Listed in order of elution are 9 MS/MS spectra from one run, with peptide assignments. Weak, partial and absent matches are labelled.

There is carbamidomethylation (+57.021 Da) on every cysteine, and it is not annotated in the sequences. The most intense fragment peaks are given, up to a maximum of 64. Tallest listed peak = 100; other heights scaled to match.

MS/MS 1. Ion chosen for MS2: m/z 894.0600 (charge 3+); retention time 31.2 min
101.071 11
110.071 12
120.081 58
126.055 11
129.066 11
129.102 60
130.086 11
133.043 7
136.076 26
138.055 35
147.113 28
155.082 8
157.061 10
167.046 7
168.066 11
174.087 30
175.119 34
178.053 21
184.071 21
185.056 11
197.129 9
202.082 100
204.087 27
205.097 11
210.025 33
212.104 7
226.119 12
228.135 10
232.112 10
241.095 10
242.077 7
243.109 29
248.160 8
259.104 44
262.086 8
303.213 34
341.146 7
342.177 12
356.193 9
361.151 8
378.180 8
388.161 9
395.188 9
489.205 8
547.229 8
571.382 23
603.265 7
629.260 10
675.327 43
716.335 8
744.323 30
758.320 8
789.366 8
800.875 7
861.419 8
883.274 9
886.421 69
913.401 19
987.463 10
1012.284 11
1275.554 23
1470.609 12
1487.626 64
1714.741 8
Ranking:
- NSGFATCVQNLPDQCTPNPCDRK isolated at M+1, 75%
- NSGFATCVQN[+0.9840]LPDQCTPNPCDRK, 10%
- NSGFATCVQ[+0.9840]NLPDQCTPNPCDRK, 10%
Marked peaks for the first candidate: imm Q at 101.071, imm F at 120.081, y1-H2O at 129.102, y1-NH3 at 130.086, imm C(cam) at 133.043, y1 at 147.113, a2 at 174.087, b2-H2O at 184.071, b2-NH3 at 185.056, b2 at 202.082, internal GF at 205.097, internal PN at 212.104, internal VQ at 228.135, b3-H2O at 241.095, b3-NH3 at 242.077, internal QN at 243.109, b3 at 259.104, internal TC at 262.086, y2 at 303.213, internal PDQ at 341.146, internal VQN at 342.177, internal QNL at 356.193, b4-H2O at 388.161, y6++ at 395.188, y5 at 675.327, y12++ at 744.323, y6 at 789.366, y13++ at 800.875, y7 at 886.421, y15-NH3++ at 913.401, y8 at 987.463, y10 at 1275.554, y12-NH3 at 1470.609, y12 at 1487.626, y14 at 1714.741

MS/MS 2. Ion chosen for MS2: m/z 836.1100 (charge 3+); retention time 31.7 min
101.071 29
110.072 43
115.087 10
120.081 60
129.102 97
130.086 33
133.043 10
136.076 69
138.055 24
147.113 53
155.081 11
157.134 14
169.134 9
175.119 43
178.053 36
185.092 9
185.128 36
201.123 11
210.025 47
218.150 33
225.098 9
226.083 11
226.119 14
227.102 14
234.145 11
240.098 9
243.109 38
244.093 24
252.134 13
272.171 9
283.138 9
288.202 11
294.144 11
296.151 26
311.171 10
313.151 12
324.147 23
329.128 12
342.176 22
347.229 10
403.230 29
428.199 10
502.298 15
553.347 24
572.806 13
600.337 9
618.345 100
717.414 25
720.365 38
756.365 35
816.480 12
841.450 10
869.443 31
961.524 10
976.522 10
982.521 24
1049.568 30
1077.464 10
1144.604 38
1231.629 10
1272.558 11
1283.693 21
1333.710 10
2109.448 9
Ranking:
- LAEPLRGGPTGPQSPACVVPTATTK isolated at M+1, 90%
Monoisotopic mass: 2504.3057 Da
Marked peaks: imm Q at 101.071, y1-H2O at 129.102, y1-NH3 at 130.086, imm C(cam) at 133.043, y1 at 147.113, a2 at 157.134, b2 at 185.128, internal GPQ at 283.138, internal PQS at 313.151, internal PAC at 329.128, internal PACV at 428.199, y11++ at 572.806, y6-H2O at 600.337, y6 at 618.345, y7 at 717.414, y14-NH3++ at 720.365, y8 at 816.480, y9 at 976.522, b11 at 1049.568, y11 at 1144.604, y12 at 1231.629

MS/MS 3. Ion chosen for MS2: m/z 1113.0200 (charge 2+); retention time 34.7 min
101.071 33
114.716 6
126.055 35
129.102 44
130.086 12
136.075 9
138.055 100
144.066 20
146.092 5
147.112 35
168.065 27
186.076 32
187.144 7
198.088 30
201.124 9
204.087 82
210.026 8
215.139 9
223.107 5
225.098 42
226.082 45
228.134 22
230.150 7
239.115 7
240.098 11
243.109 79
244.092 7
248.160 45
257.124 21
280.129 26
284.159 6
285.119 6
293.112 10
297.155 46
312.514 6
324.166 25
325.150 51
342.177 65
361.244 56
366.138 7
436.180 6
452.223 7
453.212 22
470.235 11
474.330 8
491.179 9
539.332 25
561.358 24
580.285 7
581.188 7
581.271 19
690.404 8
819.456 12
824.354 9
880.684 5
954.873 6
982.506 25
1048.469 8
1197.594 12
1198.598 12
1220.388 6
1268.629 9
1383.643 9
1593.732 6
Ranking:
- QNVQQNEDASQYEESILTK isolated at M+1, 75%
- QNVQQN[+0.9840]EDASQYEESILTK, 15%
Marked peaks for the first candidate: a1 at 101.071, y1-H2O at 129.102, y1-NH3 at 130.086, imm Y at 136.075, y1 at 147.112, internal LT-CO at 187.144, internal SI at 201.124, internal LT at 215.139, b2-H2O at 225.098, b2-NH3 at 226.082, internal VQ at 228.134, y2-H2O at 230.150, b2 at 243.109, internal NE at 244.092, y2 at 248.160, internal QQ at 257.124, internal YE at 293.112, b3-H2O at 324.166, b3-NH3 at 325.150, b3 at 342.177, y3 at 361.244, b4-H2O at 452.223, b4-NH3 at 453.212, b4 at 470.235, y4 at 474.330, y5 at 561.358, b5-H2O at 580.285, b5-NH3 at 581.271, y6 at 690.404, y7 at 819.456, b7-NH3 at 824.354, y8 at 982.506, y10 at 1197.594, y10 iso1 at 1198.598, y11 at 1268.629, y12 at 1383.643

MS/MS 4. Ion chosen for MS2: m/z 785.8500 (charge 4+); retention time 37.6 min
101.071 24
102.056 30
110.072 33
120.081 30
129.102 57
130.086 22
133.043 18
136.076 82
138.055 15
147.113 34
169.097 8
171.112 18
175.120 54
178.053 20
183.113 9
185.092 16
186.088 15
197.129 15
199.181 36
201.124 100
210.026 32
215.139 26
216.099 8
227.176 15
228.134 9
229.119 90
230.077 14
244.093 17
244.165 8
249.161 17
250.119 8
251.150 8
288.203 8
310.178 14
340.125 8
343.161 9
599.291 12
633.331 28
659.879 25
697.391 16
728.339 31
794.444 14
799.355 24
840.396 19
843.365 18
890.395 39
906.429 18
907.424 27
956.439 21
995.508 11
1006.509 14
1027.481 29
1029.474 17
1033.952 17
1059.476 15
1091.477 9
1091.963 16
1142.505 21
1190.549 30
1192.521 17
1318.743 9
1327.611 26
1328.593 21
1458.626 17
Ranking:
- VEIGGDGQTTDGTEPSHMHYALDENYFR isolated at M+1, 90%
Monoisotopic mass: 3138.3625 Da
Marked peaks: imm Q at 101.071, imm E at 102.056, imm H at 110.072, imm F at 120.081, imm Y at 136.076, internal IG at 171.112, y1 at 175.120, internal PS at 185.092, internal GQ at 186.088, a2 at 201.124, internal EN-CO at 216.099, internal IGG at 228.134, b2 at 229.119, internal GGD at 230.077, internal EN at 244.093, internal IGGD at 343.161, y4 at 599.291, y5 at 728.339, y6 at 843.365, y14++ at 890.395, y7 at 956.439, y8 at 1027.481, y17++ at 1033.952, y18++ at 1091.477, y9 at 1190.549, y20++ at 1192.521, y10 at 1327.611, y11 at 1458.626

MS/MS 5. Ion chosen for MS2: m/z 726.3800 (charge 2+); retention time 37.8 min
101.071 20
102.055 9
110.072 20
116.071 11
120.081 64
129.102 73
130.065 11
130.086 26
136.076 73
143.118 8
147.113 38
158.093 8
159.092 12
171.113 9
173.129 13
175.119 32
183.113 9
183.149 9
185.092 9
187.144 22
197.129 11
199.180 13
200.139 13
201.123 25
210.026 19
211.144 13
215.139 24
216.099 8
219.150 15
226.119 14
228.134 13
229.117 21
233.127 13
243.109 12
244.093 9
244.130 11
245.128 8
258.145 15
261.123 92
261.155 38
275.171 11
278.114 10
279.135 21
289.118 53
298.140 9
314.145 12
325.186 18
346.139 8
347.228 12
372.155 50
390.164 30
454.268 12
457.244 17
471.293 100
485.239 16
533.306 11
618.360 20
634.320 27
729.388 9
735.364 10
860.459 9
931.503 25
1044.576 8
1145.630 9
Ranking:
- [+42.0106]-TYTIANQFPLNK, 99%
Monoisotopic mass: 1450.7456 Da
Marked peaks: imm Q at 101.071, a1 at 116.071, imm F at 120.081, y1-H2O at 129.102, y1-NH3 at 130.086, imm Y at 136.076, y1 at 147.113, internal PL-CO at 183.149, internal TI-CO at 187.144, internal TI-H2O at 197.129, internal LN-CO at 200.139, internal PL at 211.144, internal TI at 215.139, internal LN at 228.134, internal NQ at 243.109, y2-NH3 at 244.130, internal FP at 245.128, y2 at 261.155, a2 at 279.135, b2-H2O at 289.118, internal ANQ at 314.145, internal PLN at 325.186, b3-H2O at 390.164, y4-NH3 at 454.268, y4 at 471.293, y5 at 618.360, y6-NH3 at 729.388, y7 at 860.459, y8 at 931.503, y9 at 1044.576, y10 at 1145.630

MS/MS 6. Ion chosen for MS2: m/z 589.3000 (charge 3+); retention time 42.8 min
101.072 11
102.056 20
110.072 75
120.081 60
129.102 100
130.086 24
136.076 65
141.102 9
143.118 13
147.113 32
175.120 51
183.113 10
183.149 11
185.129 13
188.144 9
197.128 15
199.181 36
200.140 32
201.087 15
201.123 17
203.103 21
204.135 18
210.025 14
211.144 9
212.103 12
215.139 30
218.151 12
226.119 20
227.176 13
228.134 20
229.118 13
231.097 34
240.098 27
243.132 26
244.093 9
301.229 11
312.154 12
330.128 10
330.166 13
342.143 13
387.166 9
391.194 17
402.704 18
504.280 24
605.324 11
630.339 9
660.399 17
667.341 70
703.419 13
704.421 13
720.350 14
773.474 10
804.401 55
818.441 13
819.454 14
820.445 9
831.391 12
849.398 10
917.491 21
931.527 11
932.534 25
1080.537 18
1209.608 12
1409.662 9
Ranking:
- KN[+0.9840]LAEEYLHYLSER, 75%
- KNLAEEYLHYLSER isolated at M+1, 15%
Marked peaks for the first candidate: imm E at 102.056, imm H at 110.072, imm Y at 136.076, y1 at 175.120, b2-H2O at 226.119, internal LSE-H2O at 312.154, internal AEE at 330.128, internal LSE at 330.166, y3 at 391.194, y6++ at 402.704, y4 at 504.280, y5 at 667.341, y6 at 804.401, b7-H2O at 831.391, b7 at 849.398, y7 at 917.491, y8 at 1080.537, y9 at 1209.608, y11 at 1409.662

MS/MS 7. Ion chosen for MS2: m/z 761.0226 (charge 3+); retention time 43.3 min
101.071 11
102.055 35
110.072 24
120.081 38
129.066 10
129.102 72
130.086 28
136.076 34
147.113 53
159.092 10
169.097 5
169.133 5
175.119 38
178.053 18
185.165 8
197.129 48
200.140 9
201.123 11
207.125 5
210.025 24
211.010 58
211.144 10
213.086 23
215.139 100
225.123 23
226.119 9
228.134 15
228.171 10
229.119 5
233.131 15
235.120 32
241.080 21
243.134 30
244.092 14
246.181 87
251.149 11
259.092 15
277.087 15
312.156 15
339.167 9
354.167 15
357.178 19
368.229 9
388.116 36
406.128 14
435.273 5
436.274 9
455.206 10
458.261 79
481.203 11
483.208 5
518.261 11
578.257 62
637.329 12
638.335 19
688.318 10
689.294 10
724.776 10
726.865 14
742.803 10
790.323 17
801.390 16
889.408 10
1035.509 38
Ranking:
- ELEEM[+15.9949]IENLEPHIDDPDVK, 90%
Monoisotopic mass: 2280.0468 Da
Marked peaks: a1 at 102.055, imm H at 110.072, y1-H2O at 129.102, y1-NH3 at 130.086, y1 at 147.113, a2 at 215.139, b2-H2O at 225.123, y2-H2O at 228.171, b2 at 243.134, y2 at 246.181, internal PDV at 312.156, internal IEN-H2O at 339.167, b3-H2O at 354.167, internal IEN at 357.178, internal EEM[+15.9949]-H2O at 388.116, internal EEM[+15.9949] at 406.128, y4 at 458.261, internal HIDD at 481.203, b4-H2O at 483.208, y9++ at 518.261, internal PHIDD at 578.257, y6 at 688.318, y9 at 1035.509

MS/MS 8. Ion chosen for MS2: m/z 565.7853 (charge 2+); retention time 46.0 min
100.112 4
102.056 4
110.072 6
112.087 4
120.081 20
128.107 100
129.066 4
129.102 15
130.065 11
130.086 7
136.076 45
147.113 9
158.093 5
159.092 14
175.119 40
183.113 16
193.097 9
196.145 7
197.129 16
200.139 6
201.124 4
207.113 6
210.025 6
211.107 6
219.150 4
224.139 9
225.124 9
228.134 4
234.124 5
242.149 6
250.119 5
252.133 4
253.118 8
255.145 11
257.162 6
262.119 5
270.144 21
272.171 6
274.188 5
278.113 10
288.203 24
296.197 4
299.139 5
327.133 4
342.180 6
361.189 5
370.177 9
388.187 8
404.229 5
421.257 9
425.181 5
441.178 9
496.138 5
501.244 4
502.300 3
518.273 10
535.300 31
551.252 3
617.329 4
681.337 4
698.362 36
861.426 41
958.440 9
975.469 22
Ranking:
- [+42.0106]-INYYNFVR, 99%
Monoisotopic mass: 1129.5556 Da
Marked peaks: imm R-NH3 at 112.087, imm F at 120.081, a1 at 128.107, imm Y at 136.076, y1-NH3 at 158.093, y1 at 175.119, internal NF-CO at 234.124, a2 at 242.149, internal NY-CO at 250.119, b2-H2O at 252.133, b2-NH3 at 253.118, y2-NH3 at 257.162, internal NF at 262.119, b2 at 270.144, y2 at 274.188, internal NY at 278.113, internal YY-CO at 299.139, internal YY at 327.133, internal NFV at 361.189, y3-NH3 at 404.229, y3 at 421.257, internal YNF at 425.181, internal NYY at 441.178, y4-NH3 at 518.273, y4 at 535.300, y5-NH3 at 681.337, y5 at 698.362, y6 at 861.426, y7-NH3 at 958.440, y7 at 975.469

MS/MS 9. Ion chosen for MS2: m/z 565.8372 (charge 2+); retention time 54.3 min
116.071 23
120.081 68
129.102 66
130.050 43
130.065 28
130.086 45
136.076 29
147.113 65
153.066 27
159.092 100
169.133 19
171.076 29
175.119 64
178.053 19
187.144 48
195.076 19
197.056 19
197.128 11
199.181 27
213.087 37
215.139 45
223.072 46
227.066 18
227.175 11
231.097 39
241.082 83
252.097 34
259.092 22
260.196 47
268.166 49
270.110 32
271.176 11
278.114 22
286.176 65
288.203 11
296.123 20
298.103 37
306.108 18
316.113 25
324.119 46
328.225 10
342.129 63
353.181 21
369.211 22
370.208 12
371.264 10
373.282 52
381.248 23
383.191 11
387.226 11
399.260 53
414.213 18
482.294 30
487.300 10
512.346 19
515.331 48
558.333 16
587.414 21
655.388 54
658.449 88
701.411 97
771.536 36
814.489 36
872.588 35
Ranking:
- [+42.0106]-DTTIATILLK, 99%
Monoisotopic mass: 1129.6594 Da
Marked peaks: y1-H2O at 129.102, a1 at 130.050, y1-NH3 at 130.086, y1 at 147.113, a2 at 231.097, b2-H2O at 241.082, b2 at 259.092, y2 at 260.196, internal TIA-H2O at 268.166, internal TIA at 286.176, internal TIL at 328.225, b3-H2O at 342.129, y3 at 373.282, internal TTIA at 387.226, internal IATI at 399.260, y5 at 587.414, y6 at 658.449, y7 at 771.536, y8 at 872.588

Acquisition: Source organism: Homo sapiens. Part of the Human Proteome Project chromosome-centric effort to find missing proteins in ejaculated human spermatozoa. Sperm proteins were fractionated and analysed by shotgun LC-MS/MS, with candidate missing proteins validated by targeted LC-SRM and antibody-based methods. Experimental condition: material: ejaculated spermatozoa. The peptides come from proteins digested with trypsin. The fragmentation method was HCD.